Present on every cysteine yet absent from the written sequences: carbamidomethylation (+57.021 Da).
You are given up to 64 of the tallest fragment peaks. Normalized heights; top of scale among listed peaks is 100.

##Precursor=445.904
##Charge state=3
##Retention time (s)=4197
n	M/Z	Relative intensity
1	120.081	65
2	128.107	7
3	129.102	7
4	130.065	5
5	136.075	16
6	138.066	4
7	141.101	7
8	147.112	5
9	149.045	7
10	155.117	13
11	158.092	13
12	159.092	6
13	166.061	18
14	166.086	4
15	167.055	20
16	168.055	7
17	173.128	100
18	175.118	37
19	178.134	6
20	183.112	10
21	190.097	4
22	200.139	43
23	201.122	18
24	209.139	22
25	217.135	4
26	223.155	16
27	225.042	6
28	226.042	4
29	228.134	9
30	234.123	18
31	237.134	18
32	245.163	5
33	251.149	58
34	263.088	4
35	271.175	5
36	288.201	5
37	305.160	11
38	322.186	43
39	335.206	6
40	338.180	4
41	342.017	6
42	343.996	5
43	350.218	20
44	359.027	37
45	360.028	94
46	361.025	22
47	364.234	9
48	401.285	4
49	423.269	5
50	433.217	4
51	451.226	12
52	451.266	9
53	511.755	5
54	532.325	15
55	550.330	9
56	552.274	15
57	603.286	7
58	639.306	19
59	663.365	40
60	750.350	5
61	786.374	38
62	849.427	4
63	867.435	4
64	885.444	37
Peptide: SLLHVFSTEFR - 99%
Modifications: none | Molecular formula: C62H94N16O17 | Share of listed intensity explained: 56% | Cleavages seen: 9 of 10 | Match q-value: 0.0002 | From protein: Pseudouridylate synthase RPUSD2 (Rpusd2, Q149F1) | Taxon: Mus musculus | Observed mass: 1334.690 Da | Stretches of unproven order: S1-L2
Annotation: 173.128 is a2+; 120.081 is Imm-F; 251.149 is LH internal; 322.186 is y2+; 786.374 is y6+; 885.444 is y7+; 175.118 is y1+; 209.139 is HV-CO internal; 350.218 is LHV internal; 639.306 is y5+; 201.122 is b2+; 237.134 is HV internal; 223.155 is LH-CO internal; 532.325 is b5-H2O+; 552.274 is y4+; 158.092 is y1-NH3+; 451.226 is y3+; 305.160 is y2-NH3+; 183.112 is b2-H2O+; 364.234 is LLH internal; 550.330 is b5+; 451.266 is b4+; 423.269 is a4+; 511.755 is y8++; 867.435 is y7-H2O+; 433.217 is y3-H2O+

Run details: The analysed material came from Mus musculus. Sample conditions: material: male germ cells; fraction: fraction 5. Enzymatic digestion was performed using trypsin. Tandem mass spectra were obtained on Q Exactive HF by means of HCD fragmentation.